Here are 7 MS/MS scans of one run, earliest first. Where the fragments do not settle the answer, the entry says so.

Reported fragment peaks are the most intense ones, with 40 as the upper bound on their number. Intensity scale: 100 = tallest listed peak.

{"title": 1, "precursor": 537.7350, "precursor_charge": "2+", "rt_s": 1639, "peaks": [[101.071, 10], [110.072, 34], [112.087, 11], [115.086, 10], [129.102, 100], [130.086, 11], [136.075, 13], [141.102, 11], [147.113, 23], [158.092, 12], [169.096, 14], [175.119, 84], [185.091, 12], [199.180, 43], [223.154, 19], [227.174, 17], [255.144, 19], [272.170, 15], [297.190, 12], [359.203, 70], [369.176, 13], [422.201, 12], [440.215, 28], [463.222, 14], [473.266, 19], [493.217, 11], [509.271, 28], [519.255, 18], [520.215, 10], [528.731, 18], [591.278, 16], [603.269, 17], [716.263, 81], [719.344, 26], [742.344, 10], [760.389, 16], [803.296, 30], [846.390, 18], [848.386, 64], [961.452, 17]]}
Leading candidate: C[Pyro-carbamidomethyl]ATREDSPR - 0.70
Precursor neutral mass: 1073.455 Da
Fragment annotation: immonium R-NH3 (112.087), y1-NH3 (158.092), y1 (175.119), y2-NH3 (255.144), y2 (272.170), y3 (359.203), y7-NH3++ (422.201), p-H2O++ (528.731), y5 (603.269), b6 (716.263), y6-NH3 (742.344), b7 (803.296)

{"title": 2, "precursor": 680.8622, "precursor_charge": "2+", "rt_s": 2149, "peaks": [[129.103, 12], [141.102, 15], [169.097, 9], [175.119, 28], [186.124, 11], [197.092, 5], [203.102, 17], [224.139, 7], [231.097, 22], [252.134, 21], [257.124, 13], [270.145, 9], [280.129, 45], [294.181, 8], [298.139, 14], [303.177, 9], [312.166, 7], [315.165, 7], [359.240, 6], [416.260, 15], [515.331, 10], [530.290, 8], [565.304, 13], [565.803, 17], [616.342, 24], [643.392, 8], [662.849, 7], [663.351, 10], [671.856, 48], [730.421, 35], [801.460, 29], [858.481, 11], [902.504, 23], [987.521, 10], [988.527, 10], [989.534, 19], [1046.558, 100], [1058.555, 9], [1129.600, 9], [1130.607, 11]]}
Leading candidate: EK[Carbamidomethyl]GSTASQVLQR - 0.60; or [Carbamidomethyl]-EKGSTASQVLQR - 0.10
Positional isomers that this scan does not fully resolve.
Precursor neutral mass: 1359.710 Da
Fragment annotation (first sequence): y1 (175.119), b2-NH3 (298.139), y2 (303.177), b2 (315.165), y3 (416.260), y4 (515.331), y11++ (616.342), y5 (643.392), p-H2O++ (671.856), y6 (730.421), y7 (801.460), y8 (902.504), y9 (989.534), y10 (1046.558), b10 (1058.555)

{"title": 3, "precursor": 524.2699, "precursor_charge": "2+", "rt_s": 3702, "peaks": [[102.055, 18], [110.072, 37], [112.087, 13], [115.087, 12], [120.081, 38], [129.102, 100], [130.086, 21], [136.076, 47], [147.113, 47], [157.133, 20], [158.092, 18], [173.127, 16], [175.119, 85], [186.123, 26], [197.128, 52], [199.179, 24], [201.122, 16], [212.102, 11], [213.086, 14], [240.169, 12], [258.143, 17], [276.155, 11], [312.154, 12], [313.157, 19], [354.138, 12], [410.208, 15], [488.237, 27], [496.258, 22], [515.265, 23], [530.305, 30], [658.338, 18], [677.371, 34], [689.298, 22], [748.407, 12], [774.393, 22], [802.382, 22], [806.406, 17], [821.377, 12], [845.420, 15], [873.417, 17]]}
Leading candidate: [Formyl]-GREFGNLAR - 0.50
Precursor neutral mass: 1046.525 Da
Fragment annotation: immonium E (102.055), immonium R-NH3 (112.087), immonium F (120.081), y1-NH3 (158.092), y1 (175.119), b3-NH3 (354.138), p-H2O++ (515.265), y5 (530.305), y6 (677.371), b6 (689.298), b7 (802.382), y7 (806.406), a8 (845.420), b8 (873.417)

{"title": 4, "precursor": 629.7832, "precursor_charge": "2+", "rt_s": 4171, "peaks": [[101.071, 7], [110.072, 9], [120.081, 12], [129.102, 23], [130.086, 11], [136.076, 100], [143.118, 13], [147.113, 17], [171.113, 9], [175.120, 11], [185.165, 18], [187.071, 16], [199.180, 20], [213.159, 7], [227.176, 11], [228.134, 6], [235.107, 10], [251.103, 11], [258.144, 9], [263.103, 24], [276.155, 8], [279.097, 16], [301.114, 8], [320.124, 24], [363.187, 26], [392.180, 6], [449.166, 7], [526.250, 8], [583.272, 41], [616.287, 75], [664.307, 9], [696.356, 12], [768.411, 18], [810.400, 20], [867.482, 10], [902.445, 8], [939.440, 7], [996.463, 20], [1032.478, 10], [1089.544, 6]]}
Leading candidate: [Formyl]-AYGENIGYSEK - 0.85
Modified residues: formylation on the N-terminus
Organism: Mus musculus
Precursor neutral mass: 1257.552 Da
Fragment annotation: y1-H2O (129.102), y1-NH3 (130.086), immonium Y (136.076), int. IG-CO (143.118), y1 (147.113), int. IG (171.113), int. GE (187.071), int. NI (228.134), a2 (235.107), int. YS (251.103), y2-H2O (258.144), b2 (263.103), y2 (276.155), int. GEN (301.114), b3 (320.124), y3 (363.187), b4 (449.166), y4 (526.250), y5 (583.272), y6 (696.356), y7 (810.400), y8 (939.440), y9 (996.463)

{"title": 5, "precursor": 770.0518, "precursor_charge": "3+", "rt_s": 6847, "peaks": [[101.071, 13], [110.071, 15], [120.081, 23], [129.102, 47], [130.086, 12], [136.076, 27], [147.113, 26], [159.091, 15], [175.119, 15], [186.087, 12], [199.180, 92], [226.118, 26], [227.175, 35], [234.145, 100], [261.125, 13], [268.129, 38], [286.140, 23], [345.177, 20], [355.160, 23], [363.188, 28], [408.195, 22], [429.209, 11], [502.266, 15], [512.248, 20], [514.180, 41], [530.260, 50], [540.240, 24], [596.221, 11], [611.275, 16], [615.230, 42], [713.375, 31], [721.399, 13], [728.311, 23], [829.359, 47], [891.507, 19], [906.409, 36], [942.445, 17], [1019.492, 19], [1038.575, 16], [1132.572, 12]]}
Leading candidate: IIPSTPFPQEGQALTLTC[Trioxidation]ESK - 0.40
Precursor neutral mass: 2307.134 Da
Fragment annotation: immonium Q (101.071), immonium F (120.081), y1-H2O (129.102), y1-NH3 (130.086), y1 (147.113), int. GQ (186.087), a2 (199.180), int. PQ (226.118), b2 (227.175), y2 (234.145), int. PST-H2O (268.129), int. PST (286.140), y3-H2O (345.177), int. PQE (355.160), y3 (363.188), y4 (514.180), int. PSTPF (530.260), int. PQEGQ (540.240), int. PQEGQA (611.275), y5 (615.230), y6 (728.311), y7 (829.359), y8 (942.445)

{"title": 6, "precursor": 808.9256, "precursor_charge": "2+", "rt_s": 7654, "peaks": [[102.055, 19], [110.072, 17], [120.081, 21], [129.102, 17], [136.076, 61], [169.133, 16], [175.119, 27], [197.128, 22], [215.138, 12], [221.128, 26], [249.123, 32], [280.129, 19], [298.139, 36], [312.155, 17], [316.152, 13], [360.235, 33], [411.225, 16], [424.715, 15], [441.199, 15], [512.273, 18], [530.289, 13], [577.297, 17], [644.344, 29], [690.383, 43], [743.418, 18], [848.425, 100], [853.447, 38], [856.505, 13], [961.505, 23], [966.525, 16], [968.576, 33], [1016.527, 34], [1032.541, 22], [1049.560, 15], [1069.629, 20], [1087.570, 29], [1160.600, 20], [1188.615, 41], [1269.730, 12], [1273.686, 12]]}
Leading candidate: [Formyl]-VTSLTAC[Carbamidomethyl]LVNQNLR - 0.80; or VTS[Formyl]LTAC[Carbamidomethyl]LVNQNLR - 0.05
Positional isomers that this scan does not fully resolve.
Organism: Mus musculus
Precursor neutral mass: 1615.837 Da
Fragment annotation (first sequence): y1 (175.119), b3-H2O (298.139), b3 (316.152), b4-H2O (411.225), b5-H2O (512.273), b5 (530.289), y5 (644.344), y6 (743.418), y7 (856.505), y8 (1016.527), y9 (1087.570), y10 (1188.615)

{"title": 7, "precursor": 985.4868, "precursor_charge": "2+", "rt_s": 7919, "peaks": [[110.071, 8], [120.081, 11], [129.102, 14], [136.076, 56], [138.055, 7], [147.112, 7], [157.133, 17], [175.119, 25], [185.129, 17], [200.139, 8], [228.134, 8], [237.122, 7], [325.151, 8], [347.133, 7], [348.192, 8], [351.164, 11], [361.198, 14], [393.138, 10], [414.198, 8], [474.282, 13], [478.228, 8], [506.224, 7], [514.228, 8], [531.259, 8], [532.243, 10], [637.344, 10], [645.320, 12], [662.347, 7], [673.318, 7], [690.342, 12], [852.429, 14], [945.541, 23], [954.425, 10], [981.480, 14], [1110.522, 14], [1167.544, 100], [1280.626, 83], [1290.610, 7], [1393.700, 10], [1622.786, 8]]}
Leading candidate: ALYS[Formyl]NILGEENTYLWR - 0.75
Precursor neutral mass: 1968.959 Da
Fragment annotation: immonium Y (136.076), a2 (157.133), y1 (175.119), b2 (185.129), int. NI-CO (200.139), int. NI (228.134), b3 (348.192), y2 (361.198), int. YS[Formyl]N (393.138), y3 (474.282), int. LYS[Formyl]N (506.224), y4 (637.344), a6 (662.347), b6-NH3 (673.318), b6 (690.342), y6 (852.429), y7 (981.480), y8 (1110.522), y9 (1167.544), y10 (1280.626), y11 (1393.700), y13 (1622.786)

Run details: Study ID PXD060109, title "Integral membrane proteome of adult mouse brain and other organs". Sample source (organism): Mus musculus. Sample conditions: genotype: wild type; material: forebrain; extract: integral membrane fraction (carbonate-extracted); time: adult. Digest: trypsin.